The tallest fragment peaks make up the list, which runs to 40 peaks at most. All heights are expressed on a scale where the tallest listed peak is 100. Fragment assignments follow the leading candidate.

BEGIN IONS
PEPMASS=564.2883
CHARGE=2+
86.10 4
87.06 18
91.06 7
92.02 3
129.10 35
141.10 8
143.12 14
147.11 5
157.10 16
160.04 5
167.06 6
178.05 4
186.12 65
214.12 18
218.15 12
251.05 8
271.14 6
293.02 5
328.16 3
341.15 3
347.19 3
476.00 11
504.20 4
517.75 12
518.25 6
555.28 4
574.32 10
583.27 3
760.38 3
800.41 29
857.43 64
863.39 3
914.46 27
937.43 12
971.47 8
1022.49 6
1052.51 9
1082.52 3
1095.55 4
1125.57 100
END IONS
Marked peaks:
  147.11 y1
  218.15 y2
  347.19 y3
  574.32 y5
  760.38 y6
  857.43 y7
  971.47 y8
  157.10 b2
  271.14 b3
  129.10 a2
  555.28 precursor-H2O^2
  86.10 imm. L/I
  87.06 imm. N
Sequence: GVNPE(cam)NLEAK
Match confidence: 90%
Modifications: carbamidomethylation on E5; Elemental formula: C47H78N14O18; Calculated monoisotopic mass: 1126.5619 Da; Matched intensity: 33%; Bond coverage: 7 of 9; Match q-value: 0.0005; Source protein: Thrombospondin type 3 repeat-containing protein (SAMN05444388_109118, A0A1M5S404); Organism: Flavobacterium johnsoniae

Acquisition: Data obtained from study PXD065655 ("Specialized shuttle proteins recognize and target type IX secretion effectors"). The sample is from Flavobacterium johnsoniae. Conditions of this sample: strain: CJ1827 (streptomycin-resistant derivative of ATCC 17061); material: cell lysate; medium: Casitone Yeast Extract (CYE); extract: anti-GFP co-immunoprecipitation after DSSO cross-linking. Digestion: trypsin. The experiment used Q Exactive Plus as its mass spectrometer. Peaks come from MaxQuant's processed lists, in which most multiply charged fragments are given as 1+.